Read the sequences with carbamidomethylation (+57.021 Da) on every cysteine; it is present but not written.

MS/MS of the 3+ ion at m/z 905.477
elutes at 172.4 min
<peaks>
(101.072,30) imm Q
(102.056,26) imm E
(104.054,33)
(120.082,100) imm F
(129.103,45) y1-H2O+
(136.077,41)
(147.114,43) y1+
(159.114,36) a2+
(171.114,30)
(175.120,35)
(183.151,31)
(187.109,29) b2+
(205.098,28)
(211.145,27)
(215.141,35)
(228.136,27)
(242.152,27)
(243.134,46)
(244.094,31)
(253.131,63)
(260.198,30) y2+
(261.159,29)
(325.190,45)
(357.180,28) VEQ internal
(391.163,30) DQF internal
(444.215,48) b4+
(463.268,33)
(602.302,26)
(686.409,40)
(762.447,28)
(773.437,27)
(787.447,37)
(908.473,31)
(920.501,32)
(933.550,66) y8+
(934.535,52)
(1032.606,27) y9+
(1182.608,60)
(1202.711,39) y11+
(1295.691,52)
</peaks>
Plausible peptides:
1. SVEQIDDCPAGNIIGLVGIDQFLLK (0.90)
Matched intensity: 38%; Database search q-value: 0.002; Protein: Elongation factor 2 (EFT2, Q5A0M4); Protein positions: 441-465; Order not shown by the fragments: S1-V2, E3-Q4, I5-I14, G15-L16, G18-L23

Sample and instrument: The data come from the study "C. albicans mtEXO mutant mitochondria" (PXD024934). Sampled organism(s): Candida albicans. Experimental condition: material: isolated mitochondria; extract: FASP trypsin digest. Enzyme: trypsin. Note that the data were acquired on LTQ Orbitrap Elite with HCD fragmentation.